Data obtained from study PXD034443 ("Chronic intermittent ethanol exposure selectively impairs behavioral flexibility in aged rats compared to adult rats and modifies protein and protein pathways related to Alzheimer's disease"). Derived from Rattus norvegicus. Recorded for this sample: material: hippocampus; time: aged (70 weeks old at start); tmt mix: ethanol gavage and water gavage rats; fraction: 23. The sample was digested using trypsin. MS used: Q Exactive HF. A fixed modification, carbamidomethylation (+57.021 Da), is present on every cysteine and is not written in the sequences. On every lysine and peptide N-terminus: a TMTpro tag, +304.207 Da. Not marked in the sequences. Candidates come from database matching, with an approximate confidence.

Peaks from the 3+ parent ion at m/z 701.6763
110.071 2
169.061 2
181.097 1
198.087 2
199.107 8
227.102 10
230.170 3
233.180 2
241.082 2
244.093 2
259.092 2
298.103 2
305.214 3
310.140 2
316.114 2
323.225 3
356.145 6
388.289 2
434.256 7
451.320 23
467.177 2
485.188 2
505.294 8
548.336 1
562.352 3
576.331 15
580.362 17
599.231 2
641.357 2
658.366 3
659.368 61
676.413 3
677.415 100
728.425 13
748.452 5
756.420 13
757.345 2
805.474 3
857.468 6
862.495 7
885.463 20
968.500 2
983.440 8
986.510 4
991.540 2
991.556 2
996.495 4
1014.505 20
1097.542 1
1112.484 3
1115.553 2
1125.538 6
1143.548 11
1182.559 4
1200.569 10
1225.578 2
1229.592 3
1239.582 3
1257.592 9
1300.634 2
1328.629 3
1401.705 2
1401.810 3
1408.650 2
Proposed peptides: {"EAAT[+79.9663]PEEEGGAPEK": "confident"}
Chemical formula: C74[13C]14H142N17[15N]4O35P | Precursor mass error: +0.2 ppm | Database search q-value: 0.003 | Source protein: Ryanodine receptor 2 (Ryr2, B0LPN4) | Residues the ladder does not order: P5-E6
Annotation: 451.32 y1, 580.36 y2, 677.42 y3, 748.45 y4, 805.47 y5, 862.50 y6, 991.54 y7, 434.26 b1, 505.29 b2, 576.33 b3, 757.35 b4, 983.44 b6, 1112.48 b7, 562.35 y2-H2O, 659.37 b4-H3PO4, 756.42 b5-H3PO4, 885.46 b6-H3PO4, 1014.51 b7-H3PO4, 1143.55 b8-H3PO4, 1200.57 b9-H3PO4, 1257.59 b10-H3PO4, 1328.63 b11-H3PO4, 548.34 a3, 199.11 int PE-CO, 227.10 int PE, 241.08 int EE-H2O, 244.09 int EGG, 259.09 int EE, 298.10 int EEG-H2O, 316.11 int EEG, 356.15 int PEE, 485.19 int PEEE, 599.23 int PEEEGG, 305.21 cleaved tag